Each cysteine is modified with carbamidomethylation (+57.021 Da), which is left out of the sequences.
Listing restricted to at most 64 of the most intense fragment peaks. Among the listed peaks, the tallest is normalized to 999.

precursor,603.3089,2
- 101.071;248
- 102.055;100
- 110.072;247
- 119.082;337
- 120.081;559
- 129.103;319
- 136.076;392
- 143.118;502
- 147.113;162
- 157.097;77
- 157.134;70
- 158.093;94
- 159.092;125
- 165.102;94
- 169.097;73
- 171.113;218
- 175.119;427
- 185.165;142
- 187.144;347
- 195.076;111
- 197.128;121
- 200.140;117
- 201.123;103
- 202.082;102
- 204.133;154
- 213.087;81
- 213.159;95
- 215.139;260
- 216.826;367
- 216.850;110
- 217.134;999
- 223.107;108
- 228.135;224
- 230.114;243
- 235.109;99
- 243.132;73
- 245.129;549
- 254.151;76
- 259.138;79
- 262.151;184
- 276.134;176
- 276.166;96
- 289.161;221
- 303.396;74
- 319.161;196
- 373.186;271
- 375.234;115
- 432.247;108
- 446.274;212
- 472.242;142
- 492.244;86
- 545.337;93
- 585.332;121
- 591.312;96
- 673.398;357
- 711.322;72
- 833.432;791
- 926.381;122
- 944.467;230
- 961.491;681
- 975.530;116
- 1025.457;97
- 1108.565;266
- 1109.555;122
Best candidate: PFQCAGVALSR 0.99
PTMs: only the fixed ones
Molecular formula: C52H84N16O15S
Calculated monoisotopic mass: 1204.6023 Da
Intensity explained: 58%
Bonds covered: 9 of 10
Precursor neutral mass: 1204.603 Da
Peak labels: [(175.12, "y1"), (262.15, "y2"), (375.23, "y3"), (446.27, "y4"), (545.34, "y5"), (673.40, "y7"), (833.43, "y8"), (961.49, "y9"), (1108.57, "y10"), (245.13, "b2"), (373.19, "b3"), (944.47, "b9"), (158.09, "y1-NH3"), (585.33, "y6-NH3"), (472.24, "y9-H2O++"), (217.13, "a2"), (129.10, "internal-GV-CO"), (143.12, "internal-VA-CO"), (157.10, "internal-GV"), (171.11, "internal-VA"), (201.12, "internal-LS"), (228.14, "internal-AGV"), (276.13, "internal-FQ"), (101.07, "Q immonium"), (120.08, "F immonium")]

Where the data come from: Digestion enzyme: trypsin. The method of fragmentation was HCD.